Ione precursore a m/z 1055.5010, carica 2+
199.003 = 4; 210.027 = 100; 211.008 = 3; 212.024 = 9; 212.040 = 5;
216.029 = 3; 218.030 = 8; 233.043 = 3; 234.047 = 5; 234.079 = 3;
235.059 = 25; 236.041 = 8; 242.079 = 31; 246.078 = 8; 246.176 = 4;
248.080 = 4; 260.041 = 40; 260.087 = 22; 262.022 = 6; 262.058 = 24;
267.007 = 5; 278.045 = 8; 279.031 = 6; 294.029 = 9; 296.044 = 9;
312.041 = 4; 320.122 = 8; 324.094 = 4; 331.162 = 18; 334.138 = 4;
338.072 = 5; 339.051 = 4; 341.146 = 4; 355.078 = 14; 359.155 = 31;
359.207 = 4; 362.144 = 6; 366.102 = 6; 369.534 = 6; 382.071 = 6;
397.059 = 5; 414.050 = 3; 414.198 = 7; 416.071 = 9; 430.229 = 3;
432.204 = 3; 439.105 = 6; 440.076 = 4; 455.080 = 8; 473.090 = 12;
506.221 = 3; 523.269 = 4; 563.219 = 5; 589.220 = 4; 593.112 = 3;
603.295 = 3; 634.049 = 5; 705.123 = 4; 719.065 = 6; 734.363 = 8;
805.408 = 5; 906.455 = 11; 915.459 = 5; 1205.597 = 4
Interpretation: GSDVVFGDQDALTASTENGVK
Match confidence: probable, 90%
Other candidates: n/a
Monoisotopic mass: 2108.9862 Da
Error: +0.6 ppm
Explained intensity: 23%
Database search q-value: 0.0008
Protein: Nucleolar GTP-binding protein 1 (NOG1, Q02892)
Residues the ladder does not order: G1-D3, V5-Q9, D10-L12, S15-K21
Peak assignments: y7 = 734.363, y8 = 805.408, y9 = 906.455, y12 = 1205.597, y12^2+ = 603.295, b3 = 260.087, b4 = 359.155, b3-18 = 242.079, b4-18 = 341.146, a4 = 331.162

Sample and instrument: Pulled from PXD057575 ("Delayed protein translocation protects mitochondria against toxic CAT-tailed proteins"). The sample under study is from Saccharomyces cerevisiae. The sample: material: cells; treatment: GFP-Trap pull-down of NS-mtGFP; medium: SLac-Ura with 0.5% galactose; time: 20 h growth; extract: on-bead tryptic digest. The enzyme used for digestion was trypsin. The spectra were recorded on impact II. Fragments with a clear isotope pattern were recalculated as singly charged ions.